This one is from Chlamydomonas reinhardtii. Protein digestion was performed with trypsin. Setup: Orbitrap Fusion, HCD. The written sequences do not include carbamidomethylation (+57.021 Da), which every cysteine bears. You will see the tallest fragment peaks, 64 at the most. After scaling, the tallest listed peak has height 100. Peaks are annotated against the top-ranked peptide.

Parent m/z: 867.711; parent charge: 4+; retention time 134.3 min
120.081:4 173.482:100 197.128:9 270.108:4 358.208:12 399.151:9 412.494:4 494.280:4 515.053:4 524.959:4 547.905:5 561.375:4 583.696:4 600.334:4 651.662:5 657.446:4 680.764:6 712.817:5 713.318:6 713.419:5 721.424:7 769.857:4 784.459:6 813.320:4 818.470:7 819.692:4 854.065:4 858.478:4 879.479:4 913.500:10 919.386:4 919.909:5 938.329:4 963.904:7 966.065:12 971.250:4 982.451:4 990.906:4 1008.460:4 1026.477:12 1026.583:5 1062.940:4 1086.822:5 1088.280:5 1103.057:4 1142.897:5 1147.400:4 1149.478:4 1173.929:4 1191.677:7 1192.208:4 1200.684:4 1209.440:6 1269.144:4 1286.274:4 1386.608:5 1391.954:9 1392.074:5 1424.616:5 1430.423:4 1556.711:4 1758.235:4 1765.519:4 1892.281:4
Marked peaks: 966.07: y19^2, 1026.48: b8, 358.21: y3, 913.50: y8, 399.15: internal PGDE, 818.47: y16^2, 784.46: y7, 713.32: b12^2+i, 1026.58: y9, 1424.62: b12, 713.42: y6, 712.82: b12^2, 600.33: y5, 120.08: immonium F, 1008.46: b8-H2O, 270.11: internal PGD
Proposed peptide: ETLDKYEFPGDEIPVVPGSALLALEALIENPK [90%]
Formula: C159H251N35O51 | Calculated mass: 3466.8123 Da | Matched intensity: 25% | Protein match: Elongation factor Tu, chloroplastic (tufA, P17746) | Residues: 156-187 | Measured neutral mass: 3466.815 Da | Stretches of unproven order: E1-F8, P9-E12, P14-V16, P17-A23, I28-E29, N30-K32